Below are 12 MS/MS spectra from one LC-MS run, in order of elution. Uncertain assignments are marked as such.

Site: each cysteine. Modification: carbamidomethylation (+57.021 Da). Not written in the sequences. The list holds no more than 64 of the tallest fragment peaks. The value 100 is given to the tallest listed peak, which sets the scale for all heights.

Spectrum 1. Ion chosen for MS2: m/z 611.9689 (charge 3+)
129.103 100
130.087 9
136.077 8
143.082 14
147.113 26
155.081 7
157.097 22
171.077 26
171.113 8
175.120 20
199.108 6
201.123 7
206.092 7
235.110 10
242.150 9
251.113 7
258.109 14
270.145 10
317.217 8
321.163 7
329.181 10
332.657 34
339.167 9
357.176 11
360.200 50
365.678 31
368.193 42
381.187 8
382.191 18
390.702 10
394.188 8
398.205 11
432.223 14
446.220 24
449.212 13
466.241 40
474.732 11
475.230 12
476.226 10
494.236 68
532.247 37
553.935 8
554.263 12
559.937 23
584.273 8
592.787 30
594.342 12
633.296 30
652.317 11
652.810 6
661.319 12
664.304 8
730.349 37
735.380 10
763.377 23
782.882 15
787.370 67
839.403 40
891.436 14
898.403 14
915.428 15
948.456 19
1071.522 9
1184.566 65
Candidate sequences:
1. GVP(ox)GSVHP(ox)GVQGPTGDQGR (75%)
Neutral mass: 1832.885 Da
Fragment annotation: 175.120 [y1], 360.200 [y3], 475.230 [y4], 532.247 [y5], 633.296 [y6], 730.349 [y7], 365.678 [y7++], 787.370 [y8], 394.188 [y8++], 915.428 [y9], 1071.522 [y11], 1184.566 [y12], 592.787 [y12++], 661.319 [y13++], 782.882 [y16++], 839.403 [y17++], 559.937 [y17+++], 157.097 [b2], 270.145 [b3], 763.377 [b8], 382.191 [b8++], 898.403 [y9-NH3], 449.212 [y9-H2O++], 584.273 [y12-NH3++], 652.317 [y13-H2O++], 652.810 [y13-NH3++], 129.103 [a2], 242.150 [a3], 735.380 [a8], 143.082 [internal-P(ox)G-CO], 155.081 [internal-GP], 171.077 [internal-P(ox)G], 171.113 [internal-PT-CO], 199.108 [internal-PT], 251.113 [internal-HP(ox)], 258.109 [internal-P(ox)GS], 357.176 [internal-VP(ox)GS], 381.187 [internal-GSVH], 398.205 [internal-P(ox)GVQ], 494.236 [internal-P(ox)GSVH]

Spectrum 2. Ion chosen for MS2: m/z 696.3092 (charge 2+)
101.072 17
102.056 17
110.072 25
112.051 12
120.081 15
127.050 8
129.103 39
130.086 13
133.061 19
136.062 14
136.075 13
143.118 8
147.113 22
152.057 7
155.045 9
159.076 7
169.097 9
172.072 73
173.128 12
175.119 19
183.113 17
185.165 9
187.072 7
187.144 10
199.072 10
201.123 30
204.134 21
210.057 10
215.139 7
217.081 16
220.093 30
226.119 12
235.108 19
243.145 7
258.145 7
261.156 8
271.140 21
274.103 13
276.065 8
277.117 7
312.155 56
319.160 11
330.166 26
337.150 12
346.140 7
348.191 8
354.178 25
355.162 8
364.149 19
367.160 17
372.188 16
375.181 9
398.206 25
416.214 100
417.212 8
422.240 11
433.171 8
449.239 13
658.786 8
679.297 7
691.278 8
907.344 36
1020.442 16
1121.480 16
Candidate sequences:
1. GNVTISECDPN(deam)GK (99%)
Error: +0.3 ppm
Matched intensity: 53%
Neutral mass: 1390.604 Da
Residues whose order the peaks leave open: G1-N2, S6-E7, C8-D9
Fragment annotation: 147.113 [y1], 204.134 [y2], 319.160 [y3], 416.214 [y4], 691.278 [y6], 346.140 [y6++], 907.344 [y8], 1020.442 [y9], 1121.480 [y10], 172.072 [b2], 271.140 [b3], 372.188 [b4], 129.103 [y1-H2O], 130.086 [y1-NH3], 398.206 [y4-H2O], 658.786 [y12-H2O++], 155.045 [b2-NH3], 354.178 [b4-H2O], 355.162 [b4-NH3], 243.145 [a3], 312.155 [internal-ISE-H2O], 330.166 [internal-ISE], 102.056 [immonium E]

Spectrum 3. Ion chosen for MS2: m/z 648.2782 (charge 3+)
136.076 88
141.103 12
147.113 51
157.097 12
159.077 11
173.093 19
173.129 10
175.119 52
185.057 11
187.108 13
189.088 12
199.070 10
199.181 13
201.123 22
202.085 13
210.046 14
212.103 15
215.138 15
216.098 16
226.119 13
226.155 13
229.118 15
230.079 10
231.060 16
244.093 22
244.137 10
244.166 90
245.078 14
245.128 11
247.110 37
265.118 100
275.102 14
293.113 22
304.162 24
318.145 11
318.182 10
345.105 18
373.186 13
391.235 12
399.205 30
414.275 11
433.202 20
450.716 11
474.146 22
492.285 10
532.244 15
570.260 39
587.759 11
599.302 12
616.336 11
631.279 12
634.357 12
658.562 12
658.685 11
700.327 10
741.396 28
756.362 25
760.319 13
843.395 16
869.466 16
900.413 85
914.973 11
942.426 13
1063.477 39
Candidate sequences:
1. EYIDDNEYGSSVHEER with an M+1 precursor (99%)
Matched intensity: 52%
Neutral mass: 1941.813 Da (M+1 peak)
Residues whose order the peaks leave open: E1-Y2, I3-E7, S11-V12
Fragment annotation: 175.119 [y1], 304.162 [y2], 433.202 [y3], 570.260 [y4], 756.362 [y6], 843.395 [y7], 900.413 [y8], 450.716 [y8++], 1063.477 [y9], 532.244 [y9++], 293.113 [b2], 587.759 [y10-H2O++], 275.102 [b2-H2O], 265.118 [a2], 187.108 [internal-SV], 201.123 [internal-ID-CO], 216.098 [internal-NE-CO], 229.118 [internal-ID], 230.079 [internal-DN], 231.060 [internal-DD], 244.093 [internal-NE], 345.105 [internal-DDN], 474.146 [internal-DDNE], 136.076 [immonium Y]

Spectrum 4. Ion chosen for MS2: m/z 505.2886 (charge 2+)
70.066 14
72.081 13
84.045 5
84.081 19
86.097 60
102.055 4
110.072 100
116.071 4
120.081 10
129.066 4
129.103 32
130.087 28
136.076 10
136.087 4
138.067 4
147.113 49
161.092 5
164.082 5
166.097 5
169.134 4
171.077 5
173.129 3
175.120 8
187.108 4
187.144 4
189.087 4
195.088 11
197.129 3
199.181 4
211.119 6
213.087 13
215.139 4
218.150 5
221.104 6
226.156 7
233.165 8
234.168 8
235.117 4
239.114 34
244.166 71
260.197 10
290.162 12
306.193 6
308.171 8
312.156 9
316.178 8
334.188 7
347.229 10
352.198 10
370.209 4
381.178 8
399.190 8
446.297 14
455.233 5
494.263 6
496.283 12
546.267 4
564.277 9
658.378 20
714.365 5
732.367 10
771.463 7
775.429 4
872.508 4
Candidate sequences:
1. HTIPDVSIK (99%)
Error: +2.2 ppm
Matched intensity: 65%
Neutral mass: 1008.563 Da
Residues whose order the peaks leave open: P4-D5
Fragment annotation: 147.113 [y1], 260.197 [y2], 347.229 [y3], 446.297 [y4], 658.378 [y6], 771.463 [y7], 872.508 [y8], 239.114 [b2], 352.198 [b3], 564.277 [b5], 129.103 [y1-H2O], 130.087 [y1-NH3], 215.139 [y4-NH3++], 221.104 [b2-H2O], 334.188 [b3-H2O], 546.267 [b5-H2O], 732.367 [b7-H2O], 211.119 [a2], 496.283 [prec-H2O++], 187.108 [internal-VS], 213.087 [internal-PD], 312.156 [internal-PDV], 399.190 [internal-PDVS], 70.066 [immonium P], 72.081 [immonium V], 84.081 [immonium K-NH3], 86.097 [immonium L/I], 110.072 [immonium H]

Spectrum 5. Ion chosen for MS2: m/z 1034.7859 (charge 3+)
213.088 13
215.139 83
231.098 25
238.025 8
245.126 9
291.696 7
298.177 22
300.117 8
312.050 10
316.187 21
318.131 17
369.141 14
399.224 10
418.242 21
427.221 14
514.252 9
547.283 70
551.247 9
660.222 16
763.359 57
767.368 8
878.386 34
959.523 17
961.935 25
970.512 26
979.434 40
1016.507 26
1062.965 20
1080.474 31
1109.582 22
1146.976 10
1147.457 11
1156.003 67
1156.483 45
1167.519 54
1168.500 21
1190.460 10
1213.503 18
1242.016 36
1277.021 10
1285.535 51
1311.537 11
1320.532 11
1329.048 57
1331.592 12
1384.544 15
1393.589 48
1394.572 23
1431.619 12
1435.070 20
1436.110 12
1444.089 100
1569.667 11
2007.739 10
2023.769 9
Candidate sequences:
1. TLTESSGDGESDRYATTYSTTDTDEGVSR with an M+1 precursor (99%)
Matched intensity: 74%
Neutral mass: 3101.336 Da (M+1 peak)
Residues whose order the peaks leave open: T1-L2, G9-E10, S11-D12, R13-A15, T17-Y18, T23-D24, G26-R29
Fragment annotation: 418.242 [y4], 547.283 [y5], 763.359 [y7], 878.386 [y8], 979.434 [y9], 1080.474 [y10], 1167.519 [y11], 1431.619 [y13], 961.935 [y17++], 1062.965 [y19++], 1156.003 [y21++], 1213.503 [y22++], 1242.016 [y23++], 1285.535 [y24++], 1329.048 [y25++], 1393.589 [y26++], 1444.089 [y27++], 215.139 [b2], 316.187 [b3], 1569.667 [b15], 245.126 [y2-NH3], 1146.976 [y21-H2O++], 1277.021 [y24-NH3++], 1320.532 [y25-NH3++], 1435.070 [y27-H2O++], 298.177 [b3-H2O], 427.221 [b4-H2O], 514.252 [b5-H2O], 213.088 [internal-TE-H2O], 231.098 [internal-TE], 300.117 [internal-TES-H2O], 318.131 [internal-TES]

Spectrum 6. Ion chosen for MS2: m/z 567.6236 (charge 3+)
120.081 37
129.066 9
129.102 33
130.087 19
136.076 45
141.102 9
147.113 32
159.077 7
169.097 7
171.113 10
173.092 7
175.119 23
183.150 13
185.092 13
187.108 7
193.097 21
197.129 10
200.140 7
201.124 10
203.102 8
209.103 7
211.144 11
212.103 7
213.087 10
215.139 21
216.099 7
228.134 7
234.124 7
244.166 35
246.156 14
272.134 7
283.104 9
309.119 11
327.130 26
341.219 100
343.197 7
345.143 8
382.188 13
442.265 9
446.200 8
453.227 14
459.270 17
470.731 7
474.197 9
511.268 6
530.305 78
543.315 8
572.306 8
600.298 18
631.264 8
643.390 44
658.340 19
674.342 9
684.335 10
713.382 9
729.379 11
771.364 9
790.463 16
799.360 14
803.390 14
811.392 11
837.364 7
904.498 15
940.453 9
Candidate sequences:
1. LMHAFLGSNADTTPPK with an M+1 precursor (99%)
Matched intensity: 37%
Neutral mass: 1699.849 Da (M+1 peak)
Residues whose order the peaks leave open: L1-H3, G7-N9
Fragment annotation: 147.113 [y1], 244.166 [y2], 341.219 [y3], 171.113 [y3++], 442.265 [y4], 543.315 [y5], 658.340 [y6], 729.379 [y7], 382.188 [b3], 453.227 [b4], 600.298 [b5], 713.382 [b6], 129.102 [y1-H2O], 130.087 [y1-NH3], 572.306 [a5], 120.081 [immonium F]

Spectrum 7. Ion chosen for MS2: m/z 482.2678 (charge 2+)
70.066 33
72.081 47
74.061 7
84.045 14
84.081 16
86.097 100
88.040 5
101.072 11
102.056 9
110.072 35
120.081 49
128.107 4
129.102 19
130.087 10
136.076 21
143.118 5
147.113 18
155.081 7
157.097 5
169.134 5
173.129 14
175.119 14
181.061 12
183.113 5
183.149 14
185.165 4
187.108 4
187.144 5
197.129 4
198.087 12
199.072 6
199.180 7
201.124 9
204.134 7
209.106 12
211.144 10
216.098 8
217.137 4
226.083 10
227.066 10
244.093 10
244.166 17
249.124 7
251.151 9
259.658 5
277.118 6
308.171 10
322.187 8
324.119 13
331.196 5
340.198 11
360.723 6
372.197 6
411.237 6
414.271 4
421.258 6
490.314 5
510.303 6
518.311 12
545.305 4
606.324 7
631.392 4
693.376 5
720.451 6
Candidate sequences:
1. QDPLVAHLA (65%)
Neutral mass: 962.521 Da
Fragment annotation: 340.198 [y3], 411.237 [y4], 510.303 [y5], 360.723 [y7++], 244.093 [b2], 322.187 [y3-H2O], 226.083 [b2-H2O], 227.066 [b2-NH3], 324.119 [b3-NH3], 606.324 [b6-H2O], 372.197 [b7-H2O++], 101.072 [a1], 216.098 [a2], 183.149 [internal-PL-CO], 211.144 [internal-PL], 251.151 [internal-HL], 308.171 [internal-VAH], 421.258 [internal-LVAH], 518.311 [internal-PLVAH], 631.392 [internal-PLVAHL], 70.066 [immonium P], 72.081 [immonium V], 84.045 [immonium Q-NH3], 86.097 [immonium L/I], 88.040 [immonium D], 110.072 [immonium H]

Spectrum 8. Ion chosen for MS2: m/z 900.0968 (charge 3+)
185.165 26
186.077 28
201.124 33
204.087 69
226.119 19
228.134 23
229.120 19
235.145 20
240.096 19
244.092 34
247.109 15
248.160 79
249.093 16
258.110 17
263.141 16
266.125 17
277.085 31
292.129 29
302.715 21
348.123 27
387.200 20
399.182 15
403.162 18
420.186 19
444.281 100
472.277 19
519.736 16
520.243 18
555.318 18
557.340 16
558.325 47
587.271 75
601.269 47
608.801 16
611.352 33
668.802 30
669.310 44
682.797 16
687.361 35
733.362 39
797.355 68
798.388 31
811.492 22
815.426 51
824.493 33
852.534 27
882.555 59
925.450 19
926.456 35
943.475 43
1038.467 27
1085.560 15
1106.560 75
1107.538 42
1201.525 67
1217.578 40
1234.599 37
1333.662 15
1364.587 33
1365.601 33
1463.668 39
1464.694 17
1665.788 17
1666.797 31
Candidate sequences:
1. M(ox)EAALHQPSGYYVQYQQENPVTK with an M+1 precursor (99%)
Matched intensity: 67%
Neutral mass: 2697.269 Da (M+1 peak)
Residues whose order the peaks leave open: M1-E2, A4-H6, P8-G10, P20-V21, T22-K23
Fragment annotation: 248.160 [y2], 444.281 [y4], 558.325 [y5], 687.361 [y6], 815.426 [y7], 943.475 [y8], 1106.560 [y9], 1234.599 [y10], 1333.662 [y11], 277.085 [b2], 348.123 [b3], 669.310 [b6], 797.355 [b7], 399.182 [b7++], 1038.467 [b10], 519.736 [b10++], 1201.525 [b11], 601.269 [b11++], 1364.587 [b12], 682.797 [b12++], 1463.668 [b13], 798.388 [y7-NH3], 926.456 [y8-NH3], 1217.578 [y10-NH3], 608.801 [y10-H2O++], 733.362 [b7-CH4SO], 249.093 [a2], 201.124 [internal-VT], 226.119 [internal-QP], 228.134 [internal-VQ], 235.145 [internal-YV-CO], 240.096 [internal-QE-H2O], 244.092 [internal-EN], 258.110 [internal-QE], 263.141 [internal-YV], 266.125 [internal-HQ], 292.129 [internal-QY], 420.186 [internal-QYQ], 520.243 [b10++ M+1], 1365.601 [b12 M+1]

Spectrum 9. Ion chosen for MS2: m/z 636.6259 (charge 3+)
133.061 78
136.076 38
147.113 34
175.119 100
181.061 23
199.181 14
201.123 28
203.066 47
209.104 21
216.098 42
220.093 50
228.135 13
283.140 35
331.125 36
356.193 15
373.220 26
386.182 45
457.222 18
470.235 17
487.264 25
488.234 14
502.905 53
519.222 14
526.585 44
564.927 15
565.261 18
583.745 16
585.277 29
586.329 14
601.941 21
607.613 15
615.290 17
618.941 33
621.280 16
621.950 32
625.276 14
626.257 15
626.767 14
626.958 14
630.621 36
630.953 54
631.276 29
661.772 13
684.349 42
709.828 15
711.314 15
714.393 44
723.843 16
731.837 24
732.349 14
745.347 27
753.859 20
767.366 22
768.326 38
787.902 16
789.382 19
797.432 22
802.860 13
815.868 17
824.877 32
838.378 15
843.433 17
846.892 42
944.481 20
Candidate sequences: not identified
Neutral mass: 1906.856 Da

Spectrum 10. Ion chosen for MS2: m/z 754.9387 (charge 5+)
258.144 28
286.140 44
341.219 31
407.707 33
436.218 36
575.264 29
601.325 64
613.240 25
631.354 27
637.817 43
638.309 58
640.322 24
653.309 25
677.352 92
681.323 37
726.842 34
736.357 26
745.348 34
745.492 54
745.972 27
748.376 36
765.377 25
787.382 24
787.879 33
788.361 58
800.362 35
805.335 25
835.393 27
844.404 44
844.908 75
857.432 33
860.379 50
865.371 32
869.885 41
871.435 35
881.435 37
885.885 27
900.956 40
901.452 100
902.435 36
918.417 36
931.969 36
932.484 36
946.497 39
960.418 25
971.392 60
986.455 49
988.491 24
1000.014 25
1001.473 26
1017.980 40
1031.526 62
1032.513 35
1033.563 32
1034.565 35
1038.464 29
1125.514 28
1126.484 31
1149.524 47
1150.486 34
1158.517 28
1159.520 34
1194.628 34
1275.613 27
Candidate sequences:
1. VNQEDAHNCVVDLHTDWHM(ox)FGVYDGHGGTEVSK with an M+1 precursor (70%)
2. VNQEDAHNCVVDLHTDW(ox)HMFGVYDGHGGTEVSK with an M+1 precursor (10%)
Neutral mass: 3769.657 Da (M+1 peak)
Fragment annotation (top candidate): 677.352 [y7], 407.707 [y8++], 871.435 [y9], 436.218 [y9++], 986.455 [y10], 1149.524 [y11], 575.264 [y11++], 653.309 [y13++], 726.842 [y14++], 800.362 [y15++], 1038.464 [y27+++], 860.379 [y16-NH3++], 1150.486 [b19-H2O++]

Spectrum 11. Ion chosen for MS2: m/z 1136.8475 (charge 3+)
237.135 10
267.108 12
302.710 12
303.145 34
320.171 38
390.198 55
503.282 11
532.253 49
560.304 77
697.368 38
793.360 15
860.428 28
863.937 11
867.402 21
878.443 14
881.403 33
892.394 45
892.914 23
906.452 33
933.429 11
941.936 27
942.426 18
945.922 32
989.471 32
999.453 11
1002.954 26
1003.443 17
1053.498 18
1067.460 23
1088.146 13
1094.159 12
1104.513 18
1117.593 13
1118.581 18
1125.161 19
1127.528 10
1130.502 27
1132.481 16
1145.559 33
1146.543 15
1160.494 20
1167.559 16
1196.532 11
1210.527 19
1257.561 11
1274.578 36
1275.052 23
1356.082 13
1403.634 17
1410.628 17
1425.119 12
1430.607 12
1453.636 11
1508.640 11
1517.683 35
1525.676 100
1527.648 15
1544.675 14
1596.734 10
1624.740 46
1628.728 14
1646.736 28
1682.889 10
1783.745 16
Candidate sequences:
1. YRPDFNIFNNEDVHENEEGVEYHGIGGEK with an M+1 precursor (99%)
Matched intensity: 75%
Neutral mass: 3407.521 Da (M+1 peak)
Residues whose order the peaks leave open: Y1-R2, P3-D4, F5-N6, N10-E11, G26-K29
Fragment annotation: 390.198 [y4], 503.282 [y5], 560.304 [y6], 697.368 [y7], 860.428 [y8], 989.471 [y9], 1145.559 [y11], 1274.578 [y12], 1403.634 [y13], 1517.683 [y14], 1646.736 [y15], 892.394 [y16++], 941.936 [y17++], 999.453 [y18++], 1544.675 [y27++], 320.171 [b2], 532.253 [b4], 793.360 [b6], 906.452 [b7], 1053.498 [b8], 1167.559 [b9], 1410.628 [b11], 1525.676 [b12], 1624.740 [b13], 881.403 [b14++], 945.922 [b15++], 1002.954 [b16++], 1067.460 [b17++], 1160.494 [b19++], 1356.082 [b22++], 1127.528 [y11-H2O], 1257.561 [y12-NH3], 1628.728 [y15-H2O], 933.429 [y17-NH3++], 303.145 [b2-NH3], 1508.640 [b12-NH3], 1596.734 [a13], 1130.502 [prec-H2O+++], 237.135 [internal-VH], 267.108 [internal-HE]

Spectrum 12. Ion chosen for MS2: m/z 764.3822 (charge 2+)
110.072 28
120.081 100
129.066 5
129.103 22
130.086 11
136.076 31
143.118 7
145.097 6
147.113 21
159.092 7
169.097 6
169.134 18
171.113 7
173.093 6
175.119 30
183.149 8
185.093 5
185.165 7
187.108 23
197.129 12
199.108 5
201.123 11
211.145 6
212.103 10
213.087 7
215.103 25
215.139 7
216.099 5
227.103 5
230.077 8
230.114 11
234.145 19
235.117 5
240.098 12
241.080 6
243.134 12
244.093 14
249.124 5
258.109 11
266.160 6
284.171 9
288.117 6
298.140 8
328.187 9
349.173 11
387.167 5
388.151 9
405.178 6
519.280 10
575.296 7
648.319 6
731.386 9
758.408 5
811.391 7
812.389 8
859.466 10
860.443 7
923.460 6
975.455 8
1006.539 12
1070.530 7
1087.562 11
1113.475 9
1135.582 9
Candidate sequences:
1. DVIEFTAM(ox)QSLTR with an M+1 precursor (65%)
Neutral mass: 1526.750 Da (M+1 peak)
Fragment annotation: 175.119 [y1], 923.460 [y8], 1070.530 [y9], 215.103 [b2], 328.187 [b3], 859.466 [y8-CH4SO], 1006.539 [y9-CH4SO], 1135.582 [y10-CH4SO], 648.319 [y11-NH3++], 187.108 [a2], 120.081 [immonium F]

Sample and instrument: Species in the dataset: Caenorhabditis elegans and Homo sapiens. Proteolysis: trypsin. Spectra were recorded on Q Exactive HF using HCD fragmentation.